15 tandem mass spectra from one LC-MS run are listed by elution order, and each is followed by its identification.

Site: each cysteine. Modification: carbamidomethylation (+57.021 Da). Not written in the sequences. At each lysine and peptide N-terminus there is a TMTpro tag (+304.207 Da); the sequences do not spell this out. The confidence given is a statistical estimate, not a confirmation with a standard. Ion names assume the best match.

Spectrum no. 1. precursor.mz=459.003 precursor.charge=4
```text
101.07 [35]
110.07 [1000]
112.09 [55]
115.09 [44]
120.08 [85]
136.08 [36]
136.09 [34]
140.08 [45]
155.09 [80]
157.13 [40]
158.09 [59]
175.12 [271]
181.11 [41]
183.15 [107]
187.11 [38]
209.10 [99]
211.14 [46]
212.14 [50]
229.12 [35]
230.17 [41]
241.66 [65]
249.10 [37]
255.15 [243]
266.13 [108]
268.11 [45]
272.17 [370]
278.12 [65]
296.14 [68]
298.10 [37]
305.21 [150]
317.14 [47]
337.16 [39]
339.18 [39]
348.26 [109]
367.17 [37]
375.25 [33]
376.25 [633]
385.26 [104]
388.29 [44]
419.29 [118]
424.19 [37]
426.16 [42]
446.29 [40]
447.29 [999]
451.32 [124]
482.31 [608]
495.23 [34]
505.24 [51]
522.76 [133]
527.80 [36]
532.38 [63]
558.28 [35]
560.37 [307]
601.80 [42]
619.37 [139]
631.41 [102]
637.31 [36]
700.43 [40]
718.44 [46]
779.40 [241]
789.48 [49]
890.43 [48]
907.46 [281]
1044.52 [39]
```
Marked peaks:
175.12 y1 +R
272.17 y2 +P
385.26 y3 +L
482.31 y4 +P
241.66 y4++
619.37 y5 +H
779.40 y6 +C
907.46 y7 +Q
1044.52 y8 +H
522.76 y8++
558.28 y9++ +A
601.80 y10++ +S
637.31 y11++ +A
376.25 b1 +A
447.29 b2 +A
560.37 b3 +L
631.41 b4 +A
718.44 b5 +S
789.48 b6 +A
527.80 b8++ +HQ
158.09 y1-NH3
255.15 y2-NH3
890.43 y7-NH3
700.43 b5-H2O
348.26 a1
419.29 a2
532.38 a3
181.11 internal AH-CO
183.15 internal PL-CO
209.10 internal AH
211.14 internal PL
266.13 internal HQ
278.12 internal SAH-H2O
296.14 internal SAH
298.10 internal CH
337.16 internal AHQ
367.17 internal ASAH
424.19 internal SAHQ
426.16 internal HQC
101.07 Imm-Q
110.07 Imm-H
112.09 Imm-R-NH3
305.21 tag ion
Proposed peptide: AALASAHQCHPLPR
Confidence: 99%
Explained intensity: 88%; Bonds covered: 13 of 13

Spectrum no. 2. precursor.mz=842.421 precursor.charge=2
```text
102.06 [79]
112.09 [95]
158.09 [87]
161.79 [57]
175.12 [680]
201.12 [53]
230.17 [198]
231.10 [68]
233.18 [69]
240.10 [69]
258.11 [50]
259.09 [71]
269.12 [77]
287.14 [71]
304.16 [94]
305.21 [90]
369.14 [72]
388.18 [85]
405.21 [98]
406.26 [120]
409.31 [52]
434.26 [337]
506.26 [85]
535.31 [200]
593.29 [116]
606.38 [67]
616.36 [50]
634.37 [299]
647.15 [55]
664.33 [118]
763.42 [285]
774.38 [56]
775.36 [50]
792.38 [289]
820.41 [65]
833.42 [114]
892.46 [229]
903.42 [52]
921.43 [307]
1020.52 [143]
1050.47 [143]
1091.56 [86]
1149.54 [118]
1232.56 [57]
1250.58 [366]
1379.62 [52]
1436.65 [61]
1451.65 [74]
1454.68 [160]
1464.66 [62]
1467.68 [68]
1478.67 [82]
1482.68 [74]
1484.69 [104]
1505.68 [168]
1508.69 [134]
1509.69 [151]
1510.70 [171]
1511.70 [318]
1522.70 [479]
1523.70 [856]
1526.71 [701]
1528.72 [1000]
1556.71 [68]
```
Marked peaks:
175.12 y1 +R
304.16 y2 +E
405.21 y3 +T
506.26 y4 +T
593.29 y5 +S
664.33 y6 +A
792.38 y7 +Q
921.43 y8 +E
1050.47 y9 +E
1149.54 y10 +V
1250.58 y11 +T
434.26 b1 +E
535.31 b2 +T
634.37 b3 +V
763.42 b4 +E
892.46 b5 +E
1020.52 b6 +Q
1091.56 b7 +A
158.09 y1-NH3
287.14 y2-NH3
388.18 y3-NH3
774.38 y7-H2O
775.36 y7-NH3
903.42 y8-H2O
616.36 b3-H2O
406.26 a1
606.38 a3
833.42 prec-H2O++
201.12 internal TV
231.10 internal TE
240.10 internal EQ-H2O
258.11 internal EQ
259.09 internal EE
102.06 Imm-E
112.09 Imm-R-NH3
305.21 tag ion
Proposed peptide: ETVEEQASTTER
Confidence: 99%
Explained intensity: 49%; Bonds covered: 11 of 11

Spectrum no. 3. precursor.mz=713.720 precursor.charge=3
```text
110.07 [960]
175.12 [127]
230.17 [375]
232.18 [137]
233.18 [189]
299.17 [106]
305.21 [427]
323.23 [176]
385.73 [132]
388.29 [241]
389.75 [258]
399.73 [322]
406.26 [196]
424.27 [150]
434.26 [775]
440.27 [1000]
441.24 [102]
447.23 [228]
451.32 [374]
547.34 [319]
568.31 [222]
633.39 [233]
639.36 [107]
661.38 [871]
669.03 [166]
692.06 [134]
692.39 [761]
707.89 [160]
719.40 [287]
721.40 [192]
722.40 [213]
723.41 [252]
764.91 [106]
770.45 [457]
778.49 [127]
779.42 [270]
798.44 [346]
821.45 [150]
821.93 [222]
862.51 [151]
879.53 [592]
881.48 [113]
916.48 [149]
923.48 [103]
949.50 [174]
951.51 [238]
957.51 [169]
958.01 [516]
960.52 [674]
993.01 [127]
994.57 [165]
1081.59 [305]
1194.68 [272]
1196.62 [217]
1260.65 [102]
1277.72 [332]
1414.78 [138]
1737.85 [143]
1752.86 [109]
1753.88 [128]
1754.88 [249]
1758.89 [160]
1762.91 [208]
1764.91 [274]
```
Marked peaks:
451.32 y1 +K
778.49 y4 +GNR
389.75 y4++
879.53 y5 +T
440.27 y5++
994.57 y6 +D
1081.59 y7 +S
1194.68 y8 +L
434.26 b1 +E
547.34 b2 +L
661.38 b3 +N
798.44 b4 +H
399.73 b4++
862.51 y5-NH3
1277.72 y9-CH4SO
1414.78 y10-CH4SO
881.48 b5-CH4SO
1196.62 b8-CH4SO
406.26 a1
633.39 a3
770.45 a4
692.39 prec-CH4SO+++
110.07 Imm-H
305.21 tag ion
Proposed peptide: ELNHM(ox)LSDTGNRK
Confidence: 99%
Explained intensity: 55%; Bonds covered: 10 of 12

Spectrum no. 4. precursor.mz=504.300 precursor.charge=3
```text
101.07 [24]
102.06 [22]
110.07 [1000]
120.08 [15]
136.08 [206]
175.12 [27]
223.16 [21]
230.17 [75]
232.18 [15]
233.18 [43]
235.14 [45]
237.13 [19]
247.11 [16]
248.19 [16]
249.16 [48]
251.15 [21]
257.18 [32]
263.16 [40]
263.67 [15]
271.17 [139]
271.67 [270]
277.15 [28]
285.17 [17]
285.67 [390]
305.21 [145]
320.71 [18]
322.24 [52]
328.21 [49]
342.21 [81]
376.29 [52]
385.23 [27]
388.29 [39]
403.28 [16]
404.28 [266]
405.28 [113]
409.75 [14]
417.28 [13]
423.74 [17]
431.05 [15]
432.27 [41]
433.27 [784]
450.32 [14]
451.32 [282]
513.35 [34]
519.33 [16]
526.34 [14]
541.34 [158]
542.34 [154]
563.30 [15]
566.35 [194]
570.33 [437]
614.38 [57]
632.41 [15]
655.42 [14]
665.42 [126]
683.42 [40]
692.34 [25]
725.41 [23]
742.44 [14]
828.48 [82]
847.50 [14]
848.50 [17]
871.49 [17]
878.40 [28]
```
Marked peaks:
451.32 y1 +K
566.35 y2 +D
665.42 y3 +V
828.48 y4 +Y
433.27 b1 +Q
570.33 b2 +H
285.67 b2++
683.42 b3 +L
342.21 b3++
423.74 b4++ +Y
277.15 b2-NH3++
405.28 a1
542.34 a2
655.42 a3
223.16 internal HL-CO
251.15 internal HL
101.07 Imm-Q
110.07 Imm-H
136.08 Imm-Y
305.21 tag ion
Proposed peptide: QHLYVDK
Confidence: 99%
Explained intensity: 68%; Bonds covered: 6 of 6

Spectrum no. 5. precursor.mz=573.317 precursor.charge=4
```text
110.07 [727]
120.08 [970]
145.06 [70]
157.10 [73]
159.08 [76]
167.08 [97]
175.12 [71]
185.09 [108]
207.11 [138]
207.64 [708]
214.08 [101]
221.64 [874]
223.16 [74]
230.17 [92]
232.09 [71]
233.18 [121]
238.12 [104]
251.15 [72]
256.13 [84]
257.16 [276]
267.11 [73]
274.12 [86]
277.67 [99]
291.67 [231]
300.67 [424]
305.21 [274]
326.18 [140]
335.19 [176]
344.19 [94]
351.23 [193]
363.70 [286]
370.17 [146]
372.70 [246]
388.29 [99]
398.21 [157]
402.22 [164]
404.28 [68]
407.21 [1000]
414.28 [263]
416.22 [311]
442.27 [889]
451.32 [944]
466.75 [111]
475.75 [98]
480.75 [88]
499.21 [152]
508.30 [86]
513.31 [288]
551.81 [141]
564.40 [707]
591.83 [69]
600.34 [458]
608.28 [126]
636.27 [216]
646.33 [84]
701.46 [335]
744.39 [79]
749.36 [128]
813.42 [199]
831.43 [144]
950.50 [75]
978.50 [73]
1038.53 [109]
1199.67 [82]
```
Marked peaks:
451.32 y1 +K
564.40 y2 +L
701.46 y3 +H
351.23 y3++
508.30 y6++ +ANE
551.81 y7++ +S
1199.67 y8 +P
442.27 b1 +H
221.64 b1++
513.31 b2 +A
257.16 b2++
600.34 b3 +S
300.67 b3++
344.19 b4++ +S
744.39 b5 +G
372.70 b5++
831.43 b6 +S
416.22 b6++
978.50 b7 +F
591.83 y8-NH3++
291.67 b3-H2O++
335.19 b4-H2O++
363.70 b5-H2O++
813.42 b6-H2O
407.21 b6-H2O++
480.75 b7-H2O++
414.28 a1
950.50 a7
145.06 internal SG
157.10 internal PS-CO
159.08 internal AS
167.08 internal PS-H2O
185.09 internal PS
214.08 internal SSG-H2O
223.16 internal HL-CO
232.09 internal SSG
238.12 internal PSA-H2O
251.15 internal HL
256.13 internal PSA
267.11 internal EH
370.17 internal PSAN
499.21 internal PSANE
636.27 internal PSANEH
110.07 Imm-H
120.08 Imm-F
305.21 tag ion
Proposed peptide: HASSGSFLPSANEHLK
Confidence: 99%
Explained intensity: 83%; Bonds covered: 13 of 15

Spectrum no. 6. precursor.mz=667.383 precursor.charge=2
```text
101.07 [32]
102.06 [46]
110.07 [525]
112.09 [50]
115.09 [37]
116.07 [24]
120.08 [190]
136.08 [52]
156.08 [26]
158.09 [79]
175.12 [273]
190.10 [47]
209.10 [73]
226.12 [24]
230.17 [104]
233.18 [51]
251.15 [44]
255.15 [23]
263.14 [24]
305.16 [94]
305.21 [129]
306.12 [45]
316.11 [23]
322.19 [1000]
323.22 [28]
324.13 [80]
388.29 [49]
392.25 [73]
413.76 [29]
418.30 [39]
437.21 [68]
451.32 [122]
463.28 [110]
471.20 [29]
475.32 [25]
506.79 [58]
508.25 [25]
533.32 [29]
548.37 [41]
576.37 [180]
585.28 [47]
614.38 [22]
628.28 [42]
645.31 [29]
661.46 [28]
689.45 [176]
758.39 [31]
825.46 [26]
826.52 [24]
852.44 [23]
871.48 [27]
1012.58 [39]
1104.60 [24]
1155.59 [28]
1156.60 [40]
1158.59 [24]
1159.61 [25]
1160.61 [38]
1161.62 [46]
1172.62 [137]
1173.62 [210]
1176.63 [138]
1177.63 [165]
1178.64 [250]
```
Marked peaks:
175.12 y1 +R
322.19 y2 +F
437.21 y3 +D
508.25 y4 +A
645.31 y5 +H
758.39 y6 +L
871.48 y7 +L
392.25 b1 +S
463.28 b2 +A
576.37 b3 +L
689.45 b4 +L
413.76 b5++ +H
1012.58 b7 +AD
506.79 b7++
158.09 y1-NH3
305.16 y2-NH3
628.28 y5-NH3
548.37 a3
661.46 a4
209.10 internal HA
251.15 internal LH
324.13 internal HAD
471.20 internal HADF
110.07 Imm-H
112.09 Imm-R-NH3
120.08 Imm-F
305.21 tag ion
Proposed peptide: SALLHADFR
Confidence: 99%
Explained intensity: 62%; Bonds covered: 8 of 8

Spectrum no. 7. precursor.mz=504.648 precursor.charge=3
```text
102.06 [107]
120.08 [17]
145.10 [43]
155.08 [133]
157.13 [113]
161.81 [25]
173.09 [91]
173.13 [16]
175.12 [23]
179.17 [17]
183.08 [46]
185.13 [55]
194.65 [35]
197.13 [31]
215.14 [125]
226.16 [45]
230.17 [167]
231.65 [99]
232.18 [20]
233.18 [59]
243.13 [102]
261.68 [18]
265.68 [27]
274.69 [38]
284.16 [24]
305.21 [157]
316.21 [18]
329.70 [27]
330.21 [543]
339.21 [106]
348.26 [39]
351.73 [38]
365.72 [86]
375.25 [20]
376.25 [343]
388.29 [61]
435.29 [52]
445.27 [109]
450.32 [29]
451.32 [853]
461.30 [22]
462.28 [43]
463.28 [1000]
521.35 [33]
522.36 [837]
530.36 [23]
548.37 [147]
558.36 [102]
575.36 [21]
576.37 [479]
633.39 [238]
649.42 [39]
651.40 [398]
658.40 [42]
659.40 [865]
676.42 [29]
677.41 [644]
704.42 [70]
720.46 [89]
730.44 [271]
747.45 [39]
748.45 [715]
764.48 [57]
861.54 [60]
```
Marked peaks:
451.32 y1 +K
226.16 y1++
522.36 y2 +A
261.68 y2++
651.40 y3 +E
764.48 y4 +L
376.25 b1 +A
463.28 b2 +S
576.37 b3 +I
677.41 b4 +T
748.45 b5 +A
861.54 b6 +L
633.39 y3-H2O
445.27 b2-H2O
558.36 b3-H2O
659.40 b4-H2O
730.44 b5-H2O
348.26 a1
435.29 a2
548.37 a3
649.42 a4
720.46 a5
145.10 internal TA-CO
155.08 internal TA-H2O
157.13 internal AL-CO
173.09 internal TA
185.13 internal AL
197.13 internal IT-H2O
215.14 internal IT
243.13 internal LE
102.06 Imm-E
305.21 tag ion
Proposed peptide: ASITALEAK
Confidence: 99%
Explained intensity: 82%; Bonds covered: 8 of 8

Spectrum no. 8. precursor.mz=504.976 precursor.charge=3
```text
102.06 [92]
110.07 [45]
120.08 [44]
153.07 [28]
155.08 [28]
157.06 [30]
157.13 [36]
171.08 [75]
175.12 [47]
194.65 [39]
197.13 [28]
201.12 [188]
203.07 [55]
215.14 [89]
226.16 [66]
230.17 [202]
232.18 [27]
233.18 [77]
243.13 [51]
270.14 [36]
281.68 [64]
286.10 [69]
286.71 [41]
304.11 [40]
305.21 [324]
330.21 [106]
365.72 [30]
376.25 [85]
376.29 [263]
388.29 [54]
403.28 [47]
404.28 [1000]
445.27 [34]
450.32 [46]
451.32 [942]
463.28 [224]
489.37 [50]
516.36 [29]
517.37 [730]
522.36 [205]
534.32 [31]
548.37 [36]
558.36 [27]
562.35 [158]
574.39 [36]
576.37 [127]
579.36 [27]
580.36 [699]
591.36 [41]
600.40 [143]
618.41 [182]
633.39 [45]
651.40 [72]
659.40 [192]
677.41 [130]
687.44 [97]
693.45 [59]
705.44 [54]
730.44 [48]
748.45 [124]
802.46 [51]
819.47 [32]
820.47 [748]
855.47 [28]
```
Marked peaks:
451.32 y1 +K
226.16 y1++
580.36 y2 +E
693.45 y3 +I
404.28 b1 +V
517.37 b2 +L
618.41 b3 +T
705.44 b4 +S
820.47 b5 +D
562.35 y2-H2O
281.68 y2-H2O++
600.40 b3-H2O
687.44 b4-H2O
802.46 b5-H2O
376.29 a1
489.37 a2
197.13 internal LT-H2O
203.07 internal SD
215.14 internal LT
243.13 internal IE
286.10 internal TSD-H2O
304.11 internal TSD
102.06 Imm-E
305.21 tag ion
Proposed peptide: VLTSDIEK
Confidence: 99%
Explained intensity: 68%; Bonds covered: 7 of 7
Looks chimeric with: ASITALEAK [z=3] - b2 463.28, y2 522.36, b3 576.37, y3 651.40, b4 677.41, b5 748.45

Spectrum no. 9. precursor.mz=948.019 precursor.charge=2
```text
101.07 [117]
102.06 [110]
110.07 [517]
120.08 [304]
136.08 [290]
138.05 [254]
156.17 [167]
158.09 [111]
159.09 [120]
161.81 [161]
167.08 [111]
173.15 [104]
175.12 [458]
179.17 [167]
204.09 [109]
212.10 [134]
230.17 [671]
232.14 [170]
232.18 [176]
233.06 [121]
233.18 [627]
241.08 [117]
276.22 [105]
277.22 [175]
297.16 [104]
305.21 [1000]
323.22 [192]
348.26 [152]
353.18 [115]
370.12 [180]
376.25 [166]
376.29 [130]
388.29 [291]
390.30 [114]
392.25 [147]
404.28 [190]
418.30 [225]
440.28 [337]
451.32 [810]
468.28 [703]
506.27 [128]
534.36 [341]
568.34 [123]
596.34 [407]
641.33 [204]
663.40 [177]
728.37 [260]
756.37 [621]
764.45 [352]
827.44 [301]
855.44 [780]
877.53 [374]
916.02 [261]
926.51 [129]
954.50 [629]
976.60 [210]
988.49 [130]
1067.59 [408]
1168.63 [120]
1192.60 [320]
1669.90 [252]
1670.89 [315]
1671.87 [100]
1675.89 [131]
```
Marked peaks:
451.32 y1 +K
468.28 b1 +Y
596.34 b2 +Q
756.37 b3 +C
855.44 b4 +V
954.50 b5 +V
1067.59 b6 +L
1168.63 b7 +T
534.36 y2-CH4SO
663.40 y3-CH4SO
764.45 y4-CH4SO
877.53 y5-CH4SO
976.60 y6-CH4SO
440.28 a1
568.34 a2
728.37 a3
827.44 a4
926.51 a5
916.02 prec-CH4SO++
101.07 Imm-Q
102.06 Imm-E
136.08 Imm-Y
305.21 tag ion
Proposed peptide: YQCVVLTEM(ox)K
Confidence: 99%
Explained intensity: 51%; Bonds covered: 8 of 9

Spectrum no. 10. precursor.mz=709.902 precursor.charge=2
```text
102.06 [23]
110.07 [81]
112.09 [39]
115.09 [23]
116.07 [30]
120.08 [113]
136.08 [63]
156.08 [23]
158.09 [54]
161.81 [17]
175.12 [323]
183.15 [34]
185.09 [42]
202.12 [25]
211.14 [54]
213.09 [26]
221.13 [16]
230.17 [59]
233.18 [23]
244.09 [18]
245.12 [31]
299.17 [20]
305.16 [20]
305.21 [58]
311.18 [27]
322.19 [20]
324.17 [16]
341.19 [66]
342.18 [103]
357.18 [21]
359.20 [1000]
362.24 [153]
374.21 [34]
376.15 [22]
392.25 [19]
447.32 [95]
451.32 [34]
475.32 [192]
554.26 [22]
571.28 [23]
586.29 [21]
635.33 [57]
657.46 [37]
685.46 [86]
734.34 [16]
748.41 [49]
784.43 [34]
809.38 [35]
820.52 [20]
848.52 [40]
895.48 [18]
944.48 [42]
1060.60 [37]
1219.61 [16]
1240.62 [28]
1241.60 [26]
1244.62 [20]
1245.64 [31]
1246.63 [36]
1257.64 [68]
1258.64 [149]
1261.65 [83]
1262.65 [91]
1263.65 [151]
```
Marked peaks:
175.12 y1 +R
359.20 y3 +PS
571.28 y5 +PD
734.34 y6 +Y
944.48 y8 +PL
362.24 b1 +G
475.32 b2 +L
685.46 b4 +PL
848.52 b5 +Y
1060.60 b7 +PD
158.09 y1-NH3
245.12 y2-NH3
341.19 y3-H2O
342.18 y3-NH3
554.26 y5-NH3
447.32 a2
657.46 a4
820.52 a5
183.15 internal LP-CO
185.09 internal PS
211.14 internal LP
213.09 internal PD
374.21 internal PLY
376.15 internal YPD
586.29 internal PLYPD
112.09 Imm-R-NH3
136.08 Imm-Y
305.21 tag ion
Proposed peptide: GLPLYPDPSR
Confidence: 99%
Explained intensity: 64%; Bonds covered: 6 of 9
Looks chimeric with: SNELFTTFR [z=2] - y2 322.19, b3 635.33, b4 748.41, y6 784.43, b5 895.48

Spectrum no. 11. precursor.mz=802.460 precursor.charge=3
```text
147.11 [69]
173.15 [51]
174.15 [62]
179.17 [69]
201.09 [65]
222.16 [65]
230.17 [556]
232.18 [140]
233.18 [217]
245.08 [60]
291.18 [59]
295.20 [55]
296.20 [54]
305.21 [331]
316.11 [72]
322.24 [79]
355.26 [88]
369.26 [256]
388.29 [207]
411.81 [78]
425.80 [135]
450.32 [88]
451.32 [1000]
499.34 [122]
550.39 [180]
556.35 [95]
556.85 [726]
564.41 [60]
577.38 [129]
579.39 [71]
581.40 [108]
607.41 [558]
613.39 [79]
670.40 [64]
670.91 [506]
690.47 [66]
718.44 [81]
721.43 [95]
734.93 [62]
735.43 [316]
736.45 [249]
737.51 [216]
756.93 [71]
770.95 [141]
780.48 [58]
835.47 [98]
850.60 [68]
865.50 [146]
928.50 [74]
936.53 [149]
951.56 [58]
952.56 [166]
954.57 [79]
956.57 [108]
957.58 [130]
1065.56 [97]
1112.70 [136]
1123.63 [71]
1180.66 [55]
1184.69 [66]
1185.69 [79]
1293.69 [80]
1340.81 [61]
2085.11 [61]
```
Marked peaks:
451.32 y1 +K
550.39 y2 +V
607.41 y3 +G
736.45 y4 +E
865.50 y5 +E
936.53 y6 +A
1293.69 y9 +IDE
737.51 b1 +K
369.26 b1++
850.60 b2 +I
425.80 b2++
499.34 b3++ +F
1112.70 b4 +D
556.85 b4++
613.39 b5++ +I
1340.81 b6 +D
670.91 b6++
735.43 b7++ +E
770.95 b8++ +A
835.47 b9++ +E
928.50 b11++ +EG
718.44 y4-H2O
201.09 internal EA
245.08 internal DE
316.11 internal DEA
305.21 tag ion
Proposed peptide: KIFDIDEAEEGVK
Confidence: 99%
Explained intensity: 61%; Bonds covered: 12 of 12

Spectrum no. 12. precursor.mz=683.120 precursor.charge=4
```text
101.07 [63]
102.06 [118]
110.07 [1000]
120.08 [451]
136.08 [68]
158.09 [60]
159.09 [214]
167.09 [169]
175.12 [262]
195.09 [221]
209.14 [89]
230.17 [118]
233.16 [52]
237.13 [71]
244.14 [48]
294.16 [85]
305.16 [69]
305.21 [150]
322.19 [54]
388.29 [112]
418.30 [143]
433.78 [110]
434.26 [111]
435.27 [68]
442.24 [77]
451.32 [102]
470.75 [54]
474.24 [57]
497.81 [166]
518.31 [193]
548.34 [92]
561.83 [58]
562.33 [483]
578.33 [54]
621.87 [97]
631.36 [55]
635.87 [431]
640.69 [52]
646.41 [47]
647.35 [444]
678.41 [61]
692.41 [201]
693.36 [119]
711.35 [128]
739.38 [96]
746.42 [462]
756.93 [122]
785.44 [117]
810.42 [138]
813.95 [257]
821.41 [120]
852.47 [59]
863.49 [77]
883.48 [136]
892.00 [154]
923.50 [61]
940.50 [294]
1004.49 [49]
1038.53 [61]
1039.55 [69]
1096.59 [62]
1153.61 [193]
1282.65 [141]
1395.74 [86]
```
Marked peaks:
175.12 y1 +R
322.19 y2 +F
435.27 y3 +L
711.35 y5 +EM(ox)
810.42 y6 +V
474.24 y7++ +H
1004.49 y8 +G
434.26 b1 +E
433.78 b2++ +K
497.81 b3++ +Q
562.33 b4++ +E
635.87 b5++ +F
692.41 b6++ +L
756.93 b7++ +E
785.44 b8++ +G
813.95 b9++ +G
863.49 b10++ +V
892.00 b11++ +G
640.69 b12+++ +H
158.09 y1-NH3
305.16 y2-NH3
518.31 y4-CH4SO
647.35 y5-CH4SO
746.42 y6-CH4SO
442.24 y7-CH4SO++
940.50 y8-CH4SO
1096.59 y10-CH4SO
1153.61 y11-CH4SO
1282.65 y12-CH4SO
1395.74 y13-CH4SO
883.48 b11-NH3++
167.09 internal GH-CO
195.09 internal GH
209.14 internal HV-CO
237.13 internal HV
294.16 internal VGH
101.07 Imm-Q
102.06 Imm-E
110.07 Imm-H
120.08 Imm-F
305.21 tag ion
Proposed peptide: EKQEFLEGGVGHVEM(ox)LFR
Confidence: 99%
Explained intensity: 80%; Bonds covered: 16 of 17

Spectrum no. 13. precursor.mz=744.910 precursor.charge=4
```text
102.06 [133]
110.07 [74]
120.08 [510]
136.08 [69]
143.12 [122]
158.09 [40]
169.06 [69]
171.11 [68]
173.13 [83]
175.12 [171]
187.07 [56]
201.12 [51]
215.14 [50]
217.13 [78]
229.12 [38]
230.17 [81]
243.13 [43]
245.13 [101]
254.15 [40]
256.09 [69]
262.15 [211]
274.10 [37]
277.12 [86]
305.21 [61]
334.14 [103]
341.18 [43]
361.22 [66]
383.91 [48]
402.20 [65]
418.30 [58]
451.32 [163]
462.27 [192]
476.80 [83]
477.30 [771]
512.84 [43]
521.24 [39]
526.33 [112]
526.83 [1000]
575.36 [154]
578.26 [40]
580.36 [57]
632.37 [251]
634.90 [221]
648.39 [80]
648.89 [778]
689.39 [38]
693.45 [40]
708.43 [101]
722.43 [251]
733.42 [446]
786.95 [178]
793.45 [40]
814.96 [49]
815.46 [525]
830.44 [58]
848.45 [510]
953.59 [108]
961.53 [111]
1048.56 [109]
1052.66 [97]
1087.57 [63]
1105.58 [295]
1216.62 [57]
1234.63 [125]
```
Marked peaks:
175.12 y1 +R
262.15 y2 +S
361.22 y3 +V
462.27 y4 +T
575.36 y5 +I
632.37 y6 +G
733.42 y7 +T
848.45 y8 +D
961.53 y9 +I
1048.56 y10 +S
1105.58 y11 +G
1234.63 y12 +E
953.59 b3 +TKD
477.30 b3++
1052.66 b4 +V
526.83 b4++
648.89 b6++ +PF
722.43 b7++ +F
786.95 b8++ +E
815.46 b9++ +G
158.09 y1-NH3
245.13 y2-NH3
830.44 y8-H2O
1087.57 y11-H2O
1216.62 y12-H2O
143.12 internal GL-CO
169.06 internal EG-H2O
171.11 internal GL
173.13 internal SI-CO
187.07 internal EG
201.12 internal SI
215.14 internal IT
229.12 internal ID
243.13 internal LE
256.09 internal EGS-H2O
274.10 internal EGS
277.12 internal FE
334.14 internal FEG
521.24 internal PFFE
578.26 internal PFFEG
102.06 Imm-E
120.08 Imm-F
305.21 tag ion
Proposed peptide: TKDVPFFEGLEGSIDTGITVSR
Confidence: 99%
Explained intensity: 84%; Bonds covered: 18 of 21

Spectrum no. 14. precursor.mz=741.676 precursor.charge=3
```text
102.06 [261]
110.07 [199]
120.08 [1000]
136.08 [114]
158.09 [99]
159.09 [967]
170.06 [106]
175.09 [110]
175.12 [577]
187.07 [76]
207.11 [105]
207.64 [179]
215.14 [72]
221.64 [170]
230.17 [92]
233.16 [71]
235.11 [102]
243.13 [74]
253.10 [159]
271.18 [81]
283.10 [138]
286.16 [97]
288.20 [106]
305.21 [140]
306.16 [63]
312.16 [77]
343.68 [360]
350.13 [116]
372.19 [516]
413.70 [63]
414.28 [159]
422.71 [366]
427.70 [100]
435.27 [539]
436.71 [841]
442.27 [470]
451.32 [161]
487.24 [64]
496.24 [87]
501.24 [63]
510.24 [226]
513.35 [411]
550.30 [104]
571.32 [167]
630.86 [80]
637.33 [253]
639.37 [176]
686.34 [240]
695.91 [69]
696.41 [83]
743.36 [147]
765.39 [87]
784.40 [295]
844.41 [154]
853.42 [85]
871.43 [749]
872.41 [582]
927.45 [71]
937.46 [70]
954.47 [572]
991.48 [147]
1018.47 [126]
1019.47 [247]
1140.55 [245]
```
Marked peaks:
175.12 y1 +R
288.20 y2 +L
435.27 y3 +F
550.30 y4 +D
637.33 y5 +S
784.40 y6 +F
871.43 y7 +S
1018.47 y8 +M(ox)
442.27 b1 +H
221.64 b1++
571.32 b2 +E
286.16 b2++
686.34 b3 +D
343.68 b3++
743.36 b4 +G
372.19 b4++
872.41 b5 +E
436.71 b5++
1019.47 b6 +F
510.24 b6++
158.09 y1-NH3
271.18 y2-NH3
853.42 y7-H2O
954.47 y8-CH4SO
1140.55 y9-CH4SO
427.70 b5-H2O++
501.24 b6-H2O++
414.28 a1
844.41 a5
991.48 a6
187.07 internal GE
207.11 internal SF-CO
235.11 internal SF
350.13 internal FSD
102.06 Imm-E
110.07 Imm-H
120.08 Imm-F
159.09 Imm-W
305.21 tag ion
Proposed peptide: HEDGEFWM(ox)SFSDFLR
Confidence: 99%
Explained intensity: 79%; Bonds covered: 14 of 14

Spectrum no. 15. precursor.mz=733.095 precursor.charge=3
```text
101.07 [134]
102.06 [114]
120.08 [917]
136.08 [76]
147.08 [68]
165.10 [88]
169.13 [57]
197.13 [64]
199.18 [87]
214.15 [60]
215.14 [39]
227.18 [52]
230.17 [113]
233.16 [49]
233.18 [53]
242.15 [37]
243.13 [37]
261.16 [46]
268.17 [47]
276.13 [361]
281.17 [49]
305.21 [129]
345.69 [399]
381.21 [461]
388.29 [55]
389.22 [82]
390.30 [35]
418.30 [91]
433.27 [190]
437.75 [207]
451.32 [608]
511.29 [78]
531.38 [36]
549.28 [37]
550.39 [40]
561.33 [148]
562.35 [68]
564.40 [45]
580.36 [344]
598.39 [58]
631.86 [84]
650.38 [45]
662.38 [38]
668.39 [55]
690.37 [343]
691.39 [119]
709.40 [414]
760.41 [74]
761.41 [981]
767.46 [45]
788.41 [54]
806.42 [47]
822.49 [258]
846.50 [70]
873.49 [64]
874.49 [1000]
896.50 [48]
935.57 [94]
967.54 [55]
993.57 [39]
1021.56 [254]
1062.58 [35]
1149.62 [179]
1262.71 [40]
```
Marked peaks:
451.32 y1 +K
580.36 y2 +E
709.40 y3 +E
822.49 y4 +I
935.57 y5 +L
433.27 b1 +Q
561.33 b2 +Q
690.37 b3 +E
761.41 b4 +A
874.49 b5 +L
1021.56 b6 +F
1149.62 b7 +Q
1262.71 b8 +L
562.35 y2-H2O
691.39 y3-H2O
662.38 a3
846.50 a5
993.57 a6
199.18 internal LL-CO
214.15 internal QL-CO
215.14 internal IE-CO
227.18 internal LL
233.16 internal LF-CO
242.15 internal QL
243.13 internal IE
261.16 internal LF
276.13 internal FQ
389.22 internal LFQ
101.07 Imm-Q
102.06 Imm-E
120.08 Imm-F
305.21 tag ion
Proposed peptide: QQEALFQLLIEEK
Confidence: 99%
Explained intensity: 73%; Bonds covered: 12 of 12

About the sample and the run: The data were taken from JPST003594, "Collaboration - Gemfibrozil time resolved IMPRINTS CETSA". Sample species: Homo sapiens. Proteins were digested with trypsin. Peptides were fragmented with HCD and the spectra were recorded on Q Exactive.